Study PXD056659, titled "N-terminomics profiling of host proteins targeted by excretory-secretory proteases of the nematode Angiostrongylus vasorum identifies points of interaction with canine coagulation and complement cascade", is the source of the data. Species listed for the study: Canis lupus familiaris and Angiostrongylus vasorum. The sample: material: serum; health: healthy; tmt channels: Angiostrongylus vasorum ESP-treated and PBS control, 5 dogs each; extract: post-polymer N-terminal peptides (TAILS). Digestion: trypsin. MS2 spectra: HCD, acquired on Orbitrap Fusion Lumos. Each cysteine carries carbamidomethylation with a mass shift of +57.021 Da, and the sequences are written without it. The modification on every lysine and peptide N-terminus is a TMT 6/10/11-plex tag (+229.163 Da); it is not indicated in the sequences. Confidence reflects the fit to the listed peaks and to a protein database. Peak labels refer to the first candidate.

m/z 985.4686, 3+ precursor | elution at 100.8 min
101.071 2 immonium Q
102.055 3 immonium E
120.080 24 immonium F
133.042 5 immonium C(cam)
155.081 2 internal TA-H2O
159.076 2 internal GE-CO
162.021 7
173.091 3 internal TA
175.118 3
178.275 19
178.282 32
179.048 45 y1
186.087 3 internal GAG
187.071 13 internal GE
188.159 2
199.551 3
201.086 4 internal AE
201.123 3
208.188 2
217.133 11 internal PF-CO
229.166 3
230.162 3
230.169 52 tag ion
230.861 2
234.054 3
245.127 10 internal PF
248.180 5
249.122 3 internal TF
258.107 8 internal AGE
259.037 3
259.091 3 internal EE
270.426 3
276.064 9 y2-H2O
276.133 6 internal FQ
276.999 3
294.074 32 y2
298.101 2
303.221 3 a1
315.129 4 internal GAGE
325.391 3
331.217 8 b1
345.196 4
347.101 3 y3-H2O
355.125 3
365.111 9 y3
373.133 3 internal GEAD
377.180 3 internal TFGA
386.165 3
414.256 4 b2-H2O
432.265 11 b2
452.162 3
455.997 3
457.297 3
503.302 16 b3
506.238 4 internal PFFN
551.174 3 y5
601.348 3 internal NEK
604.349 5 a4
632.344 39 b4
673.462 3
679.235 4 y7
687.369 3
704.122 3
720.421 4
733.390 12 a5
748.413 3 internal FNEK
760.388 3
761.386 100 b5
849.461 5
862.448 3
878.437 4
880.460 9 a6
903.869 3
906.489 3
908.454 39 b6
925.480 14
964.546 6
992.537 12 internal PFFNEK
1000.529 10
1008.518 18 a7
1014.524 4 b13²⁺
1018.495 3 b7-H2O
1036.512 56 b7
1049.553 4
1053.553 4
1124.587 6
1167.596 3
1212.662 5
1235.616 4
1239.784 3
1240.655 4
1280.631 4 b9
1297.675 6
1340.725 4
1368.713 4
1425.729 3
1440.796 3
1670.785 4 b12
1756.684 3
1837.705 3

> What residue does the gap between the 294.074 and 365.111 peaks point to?
That is a gap of 71.037, so it matches alanine (A) (residue mass 71.037).

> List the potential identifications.
TTAEEFQPFFNEKTFGAGEADC
Probability correct: 99%
Other possibilities: n/a

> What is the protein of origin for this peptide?
Prothrombin (F2, A0A8C0SEK6, Canis lupus), residues 314 to 335.

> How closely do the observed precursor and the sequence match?
Calculation gives m/z 985.4688, hence an error of -0.2 ppm.

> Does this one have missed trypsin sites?
The chain stayed uncut after K13, which makes 1.

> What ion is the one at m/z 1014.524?
For m/z 1014.524, the assignment is b13²⁺: the first 13 residues (TTAEEFQPFFNEK), charge 2+.